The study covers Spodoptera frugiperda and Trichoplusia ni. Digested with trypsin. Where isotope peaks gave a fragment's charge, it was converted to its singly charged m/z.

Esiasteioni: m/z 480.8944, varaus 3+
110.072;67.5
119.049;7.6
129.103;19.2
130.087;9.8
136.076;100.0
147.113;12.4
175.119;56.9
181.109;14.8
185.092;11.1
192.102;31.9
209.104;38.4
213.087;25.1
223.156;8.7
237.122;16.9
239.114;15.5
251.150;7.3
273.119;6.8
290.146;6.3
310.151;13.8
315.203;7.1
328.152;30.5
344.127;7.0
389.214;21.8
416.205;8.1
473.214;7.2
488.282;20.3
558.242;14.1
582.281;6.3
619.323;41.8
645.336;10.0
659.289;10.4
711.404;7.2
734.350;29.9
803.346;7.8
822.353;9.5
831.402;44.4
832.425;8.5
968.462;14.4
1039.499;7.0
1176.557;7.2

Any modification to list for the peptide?
None.

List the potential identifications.
YTHAHPDMVVDR
Confidence: 99%

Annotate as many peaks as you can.
Y immonium (136.076) | H immonium (110.072) | y1 (175.119) | y7 (831.402) | y5 (619.323) | int. HA (209.104) | y6 (734.350) | int. PD (213.087) | y3 (389.214) | y4 (488.282) | a2 (237.122) | int. TH (239.114) | int. HA-CO (181.109) | y8 (968.462) | int. THA (310.151) | int. PD-CO (185.092) | b7 (822.353) | y7++ (416.205) | b4 (473.214) | y10 (1176.557) | y9 (1039.499) | int. PDM (344.127) | y2-NH3 (273.119) | y2 (290.146)

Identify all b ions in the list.
b4 and b7.

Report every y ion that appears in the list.
y1, y2, y3, y4, y5, y6, y7, y8, y9 and y10.